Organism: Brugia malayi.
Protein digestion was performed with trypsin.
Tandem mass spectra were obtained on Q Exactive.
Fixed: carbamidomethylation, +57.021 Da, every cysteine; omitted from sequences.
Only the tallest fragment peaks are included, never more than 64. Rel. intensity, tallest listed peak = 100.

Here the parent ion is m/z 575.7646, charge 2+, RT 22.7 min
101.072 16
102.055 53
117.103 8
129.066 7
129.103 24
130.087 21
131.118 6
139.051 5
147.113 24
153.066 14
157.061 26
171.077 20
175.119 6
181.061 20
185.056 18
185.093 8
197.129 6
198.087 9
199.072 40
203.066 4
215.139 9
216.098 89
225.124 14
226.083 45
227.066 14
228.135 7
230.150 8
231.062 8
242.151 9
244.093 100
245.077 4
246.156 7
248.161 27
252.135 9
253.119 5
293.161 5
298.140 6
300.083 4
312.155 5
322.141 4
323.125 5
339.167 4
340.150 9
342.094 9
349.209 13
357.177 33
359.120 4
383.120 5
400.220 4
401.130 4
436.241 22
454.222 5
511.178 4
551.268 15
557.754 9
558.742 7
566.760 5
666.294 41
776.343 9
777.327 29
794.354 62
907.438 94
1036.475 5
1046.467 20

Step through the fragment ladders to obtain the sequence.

With m/z 575.7646 and charge 2+, the precursor has a neutral mass of 1149.515 Da.

y ladder (C-terminus first), start = water + proton (19.018):
y1 147.113: +128.095 = K
y2 248.161: +101.048 = T
y3 349.209: +101.048 = T
y4 436.241: +87.032 = S
y5 551.268: +115.027 = D
y6 666.294: +115.026 = D
y7 794.354: +128.060 = Q
y8 907.438: +113.084 = L/I
y9 1036.475: +129.037 = E
From the end of the y ladder to the whole peptide (MH+): 114.05 = N

b ions: N-terminus first, starting mass one proton (1.007):
b2 244.093: +243.086 = a gap that could be D + Q, or E + N, or G + W
b3 357.177: +113.084 = L/I

The peptide comes out as NELQDDSTTK, calculated mass 1149.515 Da. The masses do not tell L from I, so that choice is not read from the ladders.

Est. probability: 99%
Fragment annotation: 244.093 -> b2+, 907.438 -> y8+, 216.098 -> a2+, 794.354 -> y7+, 102.055 -> imm E, 226.083 -> b2-H2O+, 666.294 -> y6+, 357.177 -> b3+, 777.327 -> y7-NH3+, 248.161 -> y2+, 147.113 -> y1+, 129.103 -> y1-H2O+, 436.241 -> y4+, 130.087 -> y1-NH3+, 185.056 -> int DS-H2O, 101.072 -> imm Q, 551.268 -> y5+, 227.066 -> b2-NH3+, 349.209 -> y3+, 242.151 -> int LQ, 340.150 -> b3-NH3+, 776.343 -> y7-H2O+, 230.150 -> y2-H2O+, 231.062 -> int DD, 454.222 -> y8++, 566.760 -> parent-H2O++, 1036.475 -> y9+, 359.120 -> int QDD, 339.167 -> b3-H2O+, 203.066 -> int DS